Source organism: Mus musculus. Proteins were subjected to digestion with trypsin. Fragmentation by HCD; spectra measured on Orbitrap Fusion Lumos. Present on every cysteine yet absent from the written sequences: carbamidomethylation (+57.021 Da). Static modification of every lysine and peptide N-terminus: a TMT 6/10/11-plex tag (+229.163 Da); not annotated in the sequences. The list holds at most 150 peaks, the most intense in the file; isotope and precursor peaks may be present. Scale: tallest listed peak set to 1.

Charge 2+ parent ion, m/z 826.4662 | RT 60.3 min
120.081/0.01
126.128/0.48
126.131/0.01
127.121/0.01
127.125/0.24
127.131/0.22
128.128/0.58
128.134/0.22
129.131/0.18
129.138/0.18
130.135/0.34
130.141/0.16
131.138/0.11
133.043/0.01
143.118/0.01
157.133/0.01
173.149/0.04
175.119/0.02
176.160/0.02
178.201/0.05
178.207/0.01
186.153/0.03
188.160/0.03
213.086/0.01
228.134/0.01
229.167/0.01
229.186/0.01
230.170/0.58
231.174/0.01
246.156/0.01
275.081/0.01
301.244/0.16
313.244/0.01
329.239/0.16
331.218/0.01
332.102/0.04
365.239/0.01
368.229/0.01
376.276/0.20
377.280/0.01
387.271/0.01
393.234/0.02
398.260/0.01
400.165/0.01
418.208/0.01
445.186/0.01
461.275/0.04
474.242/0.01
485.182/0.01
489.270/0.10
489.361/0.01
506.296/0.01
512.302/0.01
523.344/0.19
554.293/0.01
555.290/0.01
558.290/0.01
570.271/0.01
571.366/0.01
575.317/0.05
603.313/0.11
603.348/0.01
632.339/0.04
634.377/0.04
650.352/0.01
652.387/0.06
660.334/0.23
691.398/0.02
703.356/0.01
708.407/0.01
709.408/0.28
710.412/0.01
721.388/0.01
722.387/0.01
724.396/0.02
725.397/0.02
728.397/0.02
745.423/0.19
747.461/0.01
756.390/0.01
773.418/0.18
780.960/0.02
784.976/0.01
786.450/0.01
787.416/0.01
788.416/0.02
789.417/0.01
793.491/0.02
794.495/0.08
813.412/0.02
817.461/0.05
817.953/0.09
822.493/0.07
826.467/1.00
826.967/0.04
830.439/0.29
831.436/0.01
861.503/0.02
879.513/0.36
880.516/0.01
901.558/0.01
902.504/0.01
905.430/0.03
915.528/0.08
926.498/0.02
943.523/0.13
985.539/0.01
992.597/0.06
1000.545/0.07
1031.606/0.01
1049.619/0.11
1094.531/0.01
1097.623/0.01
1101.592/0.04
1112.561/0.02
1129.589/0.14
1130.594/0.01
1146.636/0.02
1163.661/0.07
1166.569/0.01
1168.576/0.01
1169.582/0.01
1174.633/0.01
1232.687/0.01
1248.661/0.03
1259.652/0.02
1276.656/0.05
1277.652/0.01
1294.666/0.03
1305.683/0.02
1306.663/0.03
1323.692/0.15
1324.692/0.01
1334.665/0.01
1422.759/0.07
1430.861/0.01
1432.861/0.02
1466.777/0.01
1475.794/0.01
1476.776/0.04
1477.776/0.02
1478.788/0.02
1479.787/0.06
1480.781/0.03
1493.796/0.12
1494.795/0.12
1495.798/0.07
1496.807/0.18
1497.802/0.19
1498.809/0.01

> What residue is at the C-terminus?
It is lysine (K).

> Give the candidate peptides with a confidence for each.
1. VCNGIGIGEFK, very high

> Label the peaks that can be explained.
immonium F (120.081), reporter (126.128), reporter (126.131), reporter (127.121), reporter (127.125), reporter (127.131), reporter (128.128), reporter (128.134), reporter (129.131), reporter (129.138), reporter (130.135), reporter (130.141), reporter (131.138), immonium C(cam) (133.043), internal-GIG (228.134), intact tag (230.170), intact tag M+1 (231.174), internal-CN (275.081), a1 (301.244), b1 (329.239), internal-CNG (332.102), y1 (376.276), y1 M+1 (377.280), internal-CNGI (445.186), a2 (461.275), b2 (489.270), y2 (523.344), a3 (575.317), b3 (603.313), a4 (632.339), y3-H2O (634.377), y3 (652.387), b4 (660.334), y4-H2O (691.398), y4 (709.408), y4 M+1 (710.412), a5 (745.423), b5-NH3 (756.390), b5 (773.418), b6-NH3 (813.412), parent-H2O²⁺ (817.461), parent-NH3²⁺ (817.953), y5 (822.493), parent²⁺ (826.467), parent²⁺ M+1 (826.967), b6 (830.439), b6 M+1 (831.436), y6-H2O (861.503), y6 (879.513), y6 M+1 (880.516), a7 (915.528), b7-NH3 (926.498), b7 (943.523), y7 (992.597), b8 (1000.545), y8-H2O (1031.606), y8 (1049.619), a9 (1101.592), b9-NH3 (1112.561), b9 (1129.589), b9 M+1 (1130.594), y9-NH3 (1146.636), y9 (1163.661), a10 (1248.661), b10 (1276.656), b10 M+1 (1277.652), y10-H2O (1305.683), y10-NH3 (1306.663), y10 (1323.692), y10 M+1 (1324.692)

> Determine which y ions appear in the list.
y1, y2, y3, y4, y5, y6, y7, y8, y9 and y10.